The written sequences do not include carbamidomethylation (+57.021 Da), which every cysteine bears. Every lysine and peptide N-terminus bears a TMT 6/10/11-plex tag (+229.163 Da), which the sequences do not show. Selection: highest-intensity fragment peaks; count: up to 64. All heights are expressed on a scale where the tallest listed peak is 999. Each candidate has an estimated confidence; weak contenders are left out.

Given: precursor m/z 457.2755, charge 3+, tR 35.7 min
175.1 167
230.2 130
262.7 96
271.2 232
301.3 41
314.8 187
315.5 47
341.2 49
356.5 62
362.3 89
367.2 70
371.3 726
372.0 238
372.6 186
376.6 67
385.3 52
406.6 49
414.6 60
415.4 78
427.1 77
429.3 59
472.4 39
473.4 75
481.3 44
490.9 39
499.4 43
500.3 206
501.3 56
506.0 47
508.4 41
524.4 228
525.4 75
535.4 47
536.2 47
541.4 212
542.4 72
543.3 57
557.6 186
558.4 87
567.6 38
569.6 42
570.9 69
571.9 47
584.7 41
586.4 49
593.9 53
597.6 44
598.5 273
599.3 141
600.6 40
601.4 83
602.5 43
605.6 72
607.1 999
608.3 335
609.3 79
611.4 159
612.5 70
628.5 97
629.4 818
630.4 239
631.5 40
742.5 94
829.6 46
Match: AAAGELSPLRR
Posterior probability: 99%
Modified residues: only the fixed ones; Molecular formula: C56[13C]4H105N18[15N]O17; Matched intensity: 51%; Protein: MIF4G-like type 1 domain-containing protein (PECAL_6P05040, A0A8J2X4H0); Organism: Pelagomonas calceolata; Precursor neutral mass: 1368.805 Da; Residues whose order the peaks leave open: A2-G4, P8-R10
Peaks accounted for: 629.4 = b5; 371.3 = y6(2+); 598.5 = b10(2+); 630.4 = b5 M+1; 372.0 = b6(2+); 271.2 = y4(2+); 524.4 = y4-17; 541.4 = y4; 500.3 = b4; 314.8 = y5(2+); 175.1 = y1; 611.4 = b5-18 or y5-17; 628.5 = y5; 742.5 = b6; 362.3 = y6-18(2+); 525.4 = y4-17 M+1; 542.4 = y4 M+1; 501.3 = b4 M+1; 535.4 = y10(2+); 829.6 = b7; 301.3 = b1

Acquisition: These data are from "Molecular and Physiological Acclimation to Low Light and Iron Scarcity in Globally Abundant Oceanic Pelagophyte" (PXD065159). Species of origin: Pelagomonas calceolata. Recorded for this sample: strain: CCMP1756; material: cells; medium: Aquil synthetic seawater; mixed conditions: iron replete, deplete and resupply at high and low light, day and night, plus pooled reference; fraction: 9. Protein digestion was performed with trypsin. Precursors were fragmented using CID; instrument: LTQ Orbitrap Velos. Fragment masses are of low resolution, good to about 0.5 m/z.